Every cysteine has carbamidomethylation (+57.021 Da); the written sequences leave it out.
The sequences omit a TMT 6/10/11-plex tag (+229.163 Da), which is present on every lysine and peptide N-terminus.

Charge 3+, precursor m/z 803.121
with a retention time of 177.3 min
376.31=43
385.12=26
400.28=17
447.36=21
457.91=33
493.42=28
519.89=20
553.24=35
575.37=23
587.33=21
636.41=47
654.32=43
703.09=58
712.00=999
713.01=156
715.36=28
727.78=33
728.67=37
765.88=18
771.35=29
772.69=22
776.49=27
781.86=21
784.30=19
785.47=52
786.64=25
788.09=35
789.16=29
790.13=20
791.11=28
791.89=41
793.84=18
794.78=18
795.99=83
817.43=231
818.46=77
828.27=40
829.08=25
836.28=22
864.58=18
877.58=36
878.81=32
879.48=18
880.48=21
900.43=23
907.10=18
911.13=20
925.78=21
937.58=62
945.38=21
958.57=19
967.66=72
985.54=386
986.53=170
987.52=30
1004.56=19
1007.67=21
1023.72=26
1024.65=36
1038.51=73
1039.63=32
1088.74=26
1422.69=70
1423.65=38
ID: LPLTYPAPN(deam)GDPILQLLEGR, likely
Measured neutral mass: 2406.341 Da
Fragment ions: {"553.24": "b3", "587.33": "y5", "636.41": "b4-H2O", "654.32": "b4", "712.00": "y13++", "715.36": "y6", "795.99": "y15++", "817.43": "b5", "818.46": "b5 iso1", "877.58": "y16++", "985.54": "b7", "986.53": "b7 iso1", "1038.51": "y9", "1039.63": "y9 iso1", "1422.69": "y13", "1423.65": "y13 iso1"}

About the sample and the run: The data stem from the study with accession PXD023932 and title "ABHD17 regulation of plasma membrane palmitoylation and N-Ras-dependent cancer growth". This one is from Homo sapiens. Sample conditions: strain: OCI-AML3; material: cells. The digestion used trypsin. Peptide fragmentation: CID. Fragment tolerance: 0.5 m/z.